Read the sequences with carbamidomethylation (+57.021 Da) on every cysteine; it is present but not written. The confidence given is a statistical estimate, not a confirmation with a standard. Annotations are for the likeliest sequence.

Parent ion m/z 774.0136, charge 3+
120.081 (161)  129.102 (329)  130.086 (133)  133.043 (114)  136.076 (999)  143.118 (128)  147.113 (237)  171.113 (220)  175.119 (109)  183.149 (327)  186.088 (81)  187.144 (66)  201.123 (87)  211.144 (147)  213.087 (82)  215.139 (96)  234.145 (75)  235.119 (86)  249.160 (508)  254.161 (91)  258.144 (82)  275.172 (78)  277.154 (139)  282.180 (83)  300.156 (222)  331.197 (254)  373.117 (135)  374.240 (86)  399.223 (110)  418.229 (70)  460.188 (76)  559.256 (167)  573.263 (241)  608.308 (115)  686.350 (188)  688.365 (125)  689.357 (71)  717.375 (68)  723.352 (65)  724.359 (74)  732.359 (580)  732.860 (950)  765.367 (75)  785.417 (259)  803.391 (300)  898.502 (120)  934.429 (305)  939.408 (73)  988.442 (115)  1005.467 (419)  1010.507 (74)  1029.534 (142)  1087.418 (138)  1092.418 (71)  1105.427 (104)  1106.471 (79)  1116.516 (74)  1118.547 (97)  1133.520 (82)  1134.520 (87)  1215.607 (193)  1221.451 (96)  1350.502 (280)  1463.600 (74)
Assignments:
mz,ion
147.11,y1 +K
275.17,y2 +Q
374.24,y3 +V
688.37,y6 +NAE
803.39,y7 +D
934.43,y8 +M
1005.47,y9 +A
1118.55,y10 +I
1215.61,y11 +P
608.31,y11(2+)
171.11,b2 +VA
300.16,b3 +E
399.22,b4 +V
559.26,b5 +C
1105.43,b10
129.10,y1-H2O
130.09,y1-NH3
258.14,y2-NH3
988.44,y9-NH3
1087.42,b10-H2O
143.12,a2
282.18,internal PIA
373.12,internal CPD
460.19,internal AEVC
133.04,imm. C(cam)
Ranking:
#1 VAEVCPDCSSPIAMDNAEVQK (confidence 99%)
Mods: only the fixed ones
Molecular formula: C94H154N26O36S3
Theoretical neutral mass: 2319.0181 Da
Cleavages seen: 13 of 20
Organism: Dicentrarchus labrax
Order not shown by the fragments: V1-A2, P6-S10, N16-E18

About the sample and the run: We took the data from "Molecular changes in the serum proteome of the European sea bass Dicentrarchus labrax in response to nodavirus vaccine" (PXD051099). This sample is of Dicentrarchus labrax origin. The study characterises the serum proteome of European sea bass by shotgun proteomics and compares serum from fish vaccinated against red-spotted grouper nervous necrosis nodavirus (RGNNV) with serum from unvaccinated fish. Experimental condition: material: blood serum. Cleavage enzyme: trypsin. The peptides were measured on Orbitrap Exploris 480.